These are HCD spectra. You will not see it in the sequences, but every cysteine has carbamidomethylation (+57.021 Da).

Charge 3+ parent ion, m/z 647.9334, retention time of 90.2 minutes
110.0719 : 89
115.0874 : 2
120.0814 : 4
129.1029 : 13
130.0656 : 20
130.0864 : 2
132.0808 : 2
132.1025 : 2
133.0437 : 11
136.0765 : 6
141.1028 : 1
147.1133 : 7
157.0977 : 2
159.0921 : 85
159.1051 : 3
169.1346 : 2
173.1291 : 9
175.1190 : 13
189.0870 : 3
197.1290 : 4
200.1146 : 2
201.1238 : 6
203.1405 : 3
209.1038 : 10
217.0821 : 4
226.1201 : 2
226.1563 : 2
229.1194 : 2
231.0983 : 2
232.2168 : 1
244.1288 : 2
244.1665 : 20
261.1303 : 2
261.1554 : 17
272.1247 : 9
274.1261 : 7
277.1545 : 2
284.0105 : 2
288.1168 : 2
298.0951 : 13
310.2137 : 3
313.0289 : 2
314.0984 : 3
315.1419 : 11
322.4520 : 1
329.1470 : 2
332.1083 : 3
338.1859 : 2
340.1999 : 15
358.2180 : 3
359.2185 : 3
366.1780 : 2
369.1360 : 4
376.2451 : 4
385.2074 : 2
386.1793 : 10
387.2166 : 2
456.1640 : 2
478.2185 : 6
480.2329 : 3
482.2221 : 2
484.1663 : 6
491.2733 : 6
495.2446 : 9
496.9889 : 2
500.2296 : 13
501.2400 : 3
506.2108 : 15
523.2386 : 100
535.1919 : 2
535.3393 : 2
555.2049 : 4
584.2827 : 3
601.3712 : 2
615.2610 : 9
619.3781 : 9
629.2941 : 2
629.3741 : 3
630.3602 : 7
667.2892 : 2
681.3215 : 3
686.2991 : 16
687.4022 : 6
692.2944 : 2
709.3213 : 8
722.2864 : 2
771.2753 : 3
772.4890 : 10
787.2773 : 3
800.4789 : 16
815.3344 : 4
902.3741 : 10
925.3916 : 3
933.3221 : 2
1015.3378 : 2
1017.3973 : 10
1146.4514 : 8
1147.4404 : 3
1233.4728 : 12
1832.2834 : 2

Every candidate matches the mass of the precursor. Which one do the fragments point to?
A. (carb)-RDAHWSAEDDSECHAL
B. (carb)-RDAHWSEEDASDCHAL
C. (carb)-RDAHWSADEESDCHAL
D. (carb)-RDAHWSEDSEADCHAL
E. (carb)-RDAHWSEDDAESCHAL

Best fit: D
The matched b and y ions number 11 for A, 14 for B, 12 for C, 17 for D and 14 for E.

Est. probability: 99%
Peak annotations: 110.0719 immonium H; 132.1025 y1; 133.0437 immonium C(cam); 159.0921 immonium W; 189.0870 internal-SE-CO; 200.1146 b1; 203.1405 y2; 209.1038 internal-AH; 217.0821 internal-SE; 298.0951 internal-CH; 314.0984 internal-SED-H2O; 315.1419 b2; 332.1083 internal-SED; 340.1999 y3; 369.1360 internal-CHA; 386.1793 b3; 482.2221 y4-H2O; 484.1663 internal-ADCH; 495.2446 a4; 500.2296 y4; 506.2108 b4-NH3; 523.2386 b4; 615.2610 y5; 681.3215 a5; 686.2991 y6; 692.2944 b5-NH3; 709.3213 b5; 815.3344 y7; 902.3741 y8; 925.3916 b7; 1017.3973 y9; 1146.4514 y10; 1233.4728 y11